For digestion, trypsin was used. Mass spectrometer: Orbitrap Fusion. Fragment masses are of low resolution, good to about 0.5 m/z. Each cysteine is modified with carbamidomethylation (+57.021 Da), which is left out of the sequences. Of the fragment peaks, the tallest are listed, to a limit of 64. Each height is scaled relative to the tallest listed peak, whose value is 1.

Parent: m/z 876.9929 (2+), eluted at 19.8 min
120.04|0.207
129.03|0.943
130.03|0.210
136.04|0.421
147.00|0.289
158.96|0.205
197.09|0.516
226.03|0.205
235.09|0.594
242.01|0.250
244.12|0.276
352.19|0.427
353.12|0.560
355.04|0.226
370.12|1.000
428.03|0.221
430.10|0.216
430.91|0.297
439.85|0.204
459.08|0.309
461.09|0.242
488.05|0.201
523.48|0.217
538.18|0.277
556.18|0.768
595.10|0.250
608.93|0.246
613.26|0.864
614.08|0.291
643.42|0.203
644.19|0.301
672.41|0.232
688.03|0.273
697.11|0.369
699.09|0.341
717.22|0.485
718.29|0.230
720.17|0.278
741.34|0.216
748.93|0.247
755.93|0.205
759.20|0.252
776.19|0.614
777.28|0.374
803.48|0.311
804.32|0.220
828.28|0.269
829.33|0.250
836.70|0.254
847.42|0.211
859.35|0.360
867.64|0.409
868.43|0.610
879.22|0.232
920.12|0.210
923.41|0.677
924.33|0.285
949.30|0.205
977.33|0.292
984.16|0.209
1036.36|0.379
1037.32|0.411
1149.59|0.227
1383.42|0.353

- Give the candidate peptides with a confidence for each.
  KQLPHLLFYGPPGTGK
Estimated probability: 0.99
Not ruled out: nothing close

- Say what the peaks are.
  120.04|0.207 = imm F
129.03|0.943 = y1-H2O
130.03|0.210 = ?
136.04|0.421 = imm Y
147.00|0.289 = y1
158.96|0.205 = ?
197.09|0.516 = ?
226.03|0.205 = ?
235.09|0.594 = ?
242.01|0.250 = ?
244.12|0.276 = ?
352.19|0.427 = b3-H2O
353.12|0.560 = b3-NH3
355.04|0.226 = ?
370.12|1.000 = b3
428.03|0.221 = ?
430.10|0.216 = ?
430.91|0.297 = ?
439.85|0.204 = ?
459.08|0.309 = y5
461.09|0.242 = ?
488.05|0.201 = ?
523.48|0.217 = ?
538.18|0.277 = y6-H2O
556.18|0.768 = y6
595.10|0.250 = y7-H2O
608.93|0.246 = ?
613.26|0.864 = y7
614.08|0.291 = y7 13C
643.42|0.203 = ?
644.19|0.301 = y12^2
672.41|0.232 = ?
688.03|0.273 = ?
697.11|0.369 = ?
699.09|0.341 = ?
717.22|0.485 = b6
718.29|0.230 = b6 13C
720.17|0.278 = ?
741.34|0.216 = ?
748.93|0.247 = y14^2
755.93|0.205 = ?
759.20|0.252 = y8-NH3
776.19|0.614 = y8
777.28|0.374 = y8 13C
803.48|0.311 = ?
804.32|0.220 = ?
828.28|0.269 = ?
829.33|0.250 = ?
836.70|0.254 = ?
847.42|0.211 = ?
859.35|0.360 = ?
867.64|0.409 = prec-H2O^2
868.43|0.610 = ?
879.22|0.232 = ?
920.12|0.210 = ?
923.41|0.677 = y9
924.33|0.285 = y9 13C
949.30|0.205 = ?
977.33|0.292 = b8
984.16|0.209 = ?
1036.36|0.379 = y10
1037.32|0.411 = ?
1149.59|0.227 = y11
1383.42|0.353 = y13

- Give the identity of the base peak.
  You are looking at b3 at m/z 370.12, which corresponds to the first 3 residues (KQL), charge 1+.

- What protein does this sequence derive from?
  Activator 1 subunit 5 (RfC3, Q9VKW3, Drosophila melanogaster), residues 42 to 57.